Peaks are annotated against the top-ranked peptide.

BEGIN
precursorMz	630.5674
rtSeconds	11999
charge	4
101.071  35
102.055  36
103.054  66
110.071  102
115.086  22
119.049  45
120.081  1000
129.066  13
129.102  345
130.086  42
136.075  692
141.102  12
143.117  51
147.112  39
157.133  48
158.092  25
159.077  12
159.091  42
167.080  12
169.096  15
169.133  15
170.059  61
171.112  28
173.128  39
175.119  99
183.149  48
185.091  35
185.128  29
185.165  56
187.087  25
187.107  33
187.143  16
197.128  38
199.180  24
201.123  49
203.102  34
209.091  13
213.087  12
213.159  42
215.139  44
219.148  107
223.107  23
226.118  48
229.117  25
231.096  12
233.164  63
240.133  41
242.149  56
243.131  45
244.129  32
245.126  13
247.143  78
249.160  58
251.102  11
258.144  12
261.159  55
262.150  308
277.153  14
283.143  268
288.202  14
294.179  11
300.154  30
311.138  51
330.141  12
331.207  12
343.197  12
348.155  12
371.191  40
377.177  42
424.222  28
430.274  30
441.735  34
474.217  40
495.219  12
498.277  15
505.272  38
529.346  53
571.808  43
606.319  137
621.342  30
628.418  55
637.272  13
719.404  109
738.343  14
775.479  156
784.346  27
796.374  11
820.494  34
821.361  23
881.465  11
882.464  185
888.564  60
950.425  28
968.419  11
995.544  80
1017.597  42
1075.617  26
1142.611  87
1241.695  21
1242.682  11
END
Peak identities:
  175.119 y1
  262.150 y2
  377.177 y3
  505.272 y4
  169.096 y4+++
  606.319 y5
  719.404 y6
  882.464 y7
  441.735 y7++
  995.544 y8
  498.277 y8++
  1142.611 y9
  571.808 y9++
  1241.695 y10
  621.342 y10++
  311.138 b2
  784.346 b6
  968.419 b8
  158.092 y1-NH3
  245.126 y2-NH3
  950.425 b8-H2O
  283.143 a2
  167.080 internal PS-H2O
  185.091 internal PS
  187.143 internal LT-CO
  197.128 internal LT-H2O
  203.102 internal TE-CO
  213.087 internal DP
  215.139 internal LT
  219.148 internal FV-CO
  223.107 internal SY-CO
  231.096 internal TE
  233.164 internal FL-CO
  240.133 internal EK-H2O
  244.129 internal KD
  247.143 internal FV
  249.160 internal LY-CO
  251.102 internal SY
  258.144 internal EK
  261.159 internal FL
  277.153 internal LY
  330.141 internal PSY-H2O
  348.155 internal PSY
  424.222 internal FLY
  474.217 internal TEKD
  495.219 internal PSYF
  102.055 immonium E
  120.081 immonium F
  136.075 immonium Y
Best hit: FYTEKDPSYFVFLYLTKDSR 99%
Mods: none; Formula: C121H171N25O34; Calculated mass: 2518.2420 Da; Protein match: Prolyl endopeptidase-like (PREPL, Q4J6C6); Location: 244-263; Species: Homo sapiens; Precursor neutral mass: 2518.240 Da; Residues the ladder does not order: F1-Y2, T3-D6, P7-S8, Y9-F10

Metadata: The sample originates from Homo sapiens. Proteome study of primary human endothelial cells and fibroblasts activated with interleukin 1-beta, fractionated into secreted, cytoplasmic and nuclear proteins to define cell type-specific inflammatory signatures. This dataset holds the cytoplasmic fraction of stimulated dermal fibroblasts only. Conditions of this sample: material: primary fibroblasts; treatment: interleukin 1-beta; extract: cytoplasmic fraction; method: Q Exactive, data-dependent, label-free. Digestion enzyme: trypsin. Note that fragmentation was by HCD.